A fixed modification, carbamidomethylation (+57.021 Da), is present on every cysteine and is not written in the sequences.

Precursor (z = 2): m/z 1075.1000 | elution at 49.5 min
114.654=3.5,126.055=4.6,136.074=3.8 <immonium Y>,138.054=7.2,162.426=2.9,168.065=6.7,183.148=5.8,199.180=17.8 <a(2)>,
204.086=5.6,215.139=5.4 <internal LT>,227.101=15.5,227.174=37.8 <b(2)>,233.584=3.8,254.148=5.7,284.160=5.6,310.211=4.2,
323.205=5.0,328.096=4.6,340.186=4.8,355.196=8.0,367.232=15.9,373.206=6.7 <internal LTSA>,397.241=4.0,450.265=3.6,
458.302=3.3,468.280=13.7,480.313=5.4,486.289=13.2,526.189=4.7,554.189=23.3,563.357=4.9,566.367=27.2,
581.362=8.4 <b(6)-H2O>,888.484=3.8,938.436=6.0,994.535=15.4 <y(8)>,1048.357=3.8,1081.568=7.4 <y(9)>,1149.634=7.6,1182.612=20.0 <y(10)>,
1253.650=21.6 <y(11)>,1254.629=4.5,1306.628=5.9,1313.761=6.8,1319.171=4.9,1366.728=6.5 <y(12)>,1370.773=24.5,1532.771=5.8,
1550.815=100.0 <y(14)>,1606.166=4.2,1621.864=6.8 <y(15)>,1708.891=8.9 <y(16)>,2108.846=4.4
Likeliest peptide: LLLTSAPSLATSPAFRYDLL
Probability: 0.90
Next best: n/a
Modifications: none | Monoisotopic mass: 2148.1831 Da | Observed mass: 2148.185 Da

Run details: Sample species: Homo sapiens. The sample: material: urine; clinical group: healthy; extract: protein fraction (ultrafiltration retentate, digested); fraction: fraction 3-5; method: LC-MS/MS, Q Exactive. The method of fragmentation was HCD.